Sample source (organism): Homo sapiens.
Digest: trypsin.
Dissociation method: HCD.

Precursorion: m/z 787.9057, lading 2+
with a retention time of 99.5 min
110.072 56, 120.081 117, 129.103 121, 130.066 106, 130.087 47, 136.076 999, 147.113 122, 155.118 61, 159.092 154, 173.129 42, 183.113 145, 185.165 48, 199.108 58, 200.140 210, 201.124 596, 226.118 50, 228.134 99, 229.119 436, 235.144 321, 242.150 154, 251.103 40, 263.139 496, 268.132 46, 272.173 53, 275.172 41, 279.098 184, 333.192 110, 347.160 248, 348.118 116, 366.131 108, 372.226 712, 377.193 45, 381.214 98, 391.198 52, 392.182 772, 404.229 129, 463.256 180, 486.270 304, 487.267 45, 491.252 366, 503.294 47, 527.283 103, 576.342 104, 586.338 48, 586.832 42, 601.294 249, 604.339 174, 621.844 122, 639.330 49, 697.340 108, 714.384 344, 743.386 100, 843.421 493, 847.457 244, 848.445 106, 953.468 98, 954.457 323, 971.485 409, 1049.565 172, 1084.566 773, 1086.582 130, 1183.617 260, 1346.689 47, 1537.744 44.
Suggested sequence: N[+0.9840]IYVLQELDNPGAK
Confidence: very high
Runners-up: none in contention
Mods: deamidation on N1
Elemental formula: C70H111N17O24
Theoretical neutral mass: 1573.7988 Da
Mass error: -1.2 ppm
Backbone bonds with an ion: 11 of 13
Protein's organism: Homo sapiens
Observed mass: 1573.797 Da
What each peak is: 129.103 y1-H2O, 130.087 y1-NH3, 136.076 imm Y, 147.113 y1, 200.140 y2-H2O, 201.124 a2, 226.118 internal PGA, 229.119 b2, 235.144 internal YV-CO, 242.150 internal LQ, 263.139 internal YV, 275.172 y3, 372.226 y4, 392.182 b3, 463.256 a4, 486.270 y5, 491.252 b4, 576.342 a5, 601.294 y6, 604.339 b5, 714.384 y7, 843.421 y8, 953.468 y9-H2O, 954.457 y9-NH3, 971.485 y9, 1084.566 y10, 1346.689 y12